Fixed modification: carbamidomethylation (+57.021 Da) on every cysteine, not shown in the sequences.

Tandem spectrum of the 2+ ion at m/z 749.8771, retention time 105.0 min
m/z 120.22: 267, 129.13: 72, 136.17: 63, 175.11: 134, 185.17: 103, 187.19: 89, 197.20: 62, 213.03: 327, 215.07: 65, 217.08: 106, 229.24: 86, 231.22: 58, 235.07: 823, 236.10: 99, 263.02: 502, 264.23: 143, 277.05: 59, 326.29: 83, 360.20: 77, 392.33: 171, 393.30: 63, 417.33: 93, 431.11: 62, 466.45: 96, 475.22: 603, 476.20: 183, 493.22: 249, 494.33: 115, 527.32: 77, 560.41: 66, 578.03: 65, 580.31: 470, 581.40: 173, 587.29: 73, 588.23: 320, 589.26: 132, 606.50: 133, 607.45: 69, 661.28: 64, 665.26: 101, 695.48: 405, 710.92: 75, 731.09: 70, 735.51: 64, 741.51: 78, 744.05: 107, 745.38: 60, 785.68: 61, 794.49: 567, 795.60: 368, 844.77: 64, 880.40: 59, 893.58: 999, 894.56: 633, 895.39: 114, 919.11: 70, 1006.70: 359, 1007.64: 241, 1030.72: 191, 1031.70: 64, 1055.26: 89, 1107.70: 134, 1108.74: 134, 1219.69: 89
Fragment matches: 175.11: y1 +R, 417.33: y3 +IE, 580.31: y4 +Y, 695.48: y5 +D, 794.49: y6 +V, 893.58: y7 +V, 1006.70: y8 +I, 1107.70: y9 +T, 263.02: b2 +DF, 392.33: b3 +E, 493.22: b4 +T, 606.50: b5 +I, 1219.69: y10-NH3, 475.22: b4-H2O, 588.23: b5-H2O, 235.07: a2, 120.22: F immonium, 136.17: Y immonium, 393.30: b3 iso1, 476.20: b4-H2O iso1, 581.40: y4 iso1, 589.26: b5-H2O iso1, 607.45: b5 iso1, 795.60: y6 iso1, 894.56: y7 iso1, 1007.64: y8 iso1
Peptide: DFETIVVDYIER - very high, 99%
Modifications: none
Formula: C68H103N15O23
Calculated mass: 1497.7351 Da
Precursor mass error: +3.0 ppm
Matched intensity: 70%
Source protein: 4-hydroxy-3-methylbut-2-en-1-yl diphosphate synthase (flavodoxin) (ispG, A0A2N9AUL0)
Location: 420-431
Species: Methylorubrum extorquens
Residues whose order the peaks leave open: D1-F2, I10-E11

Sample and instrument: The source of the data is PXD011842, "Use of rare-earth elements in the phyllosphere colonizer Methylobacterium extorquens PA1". Sample from Methylorubrum extorquens PA1. Recorded for this sample: strain: PA1; material: bacterial cells. The digest was prepared with trypsin. Which instrument and fragmentation? Orbitrap Fusion and HCD. Fragment tolerance: 0.5 m/z.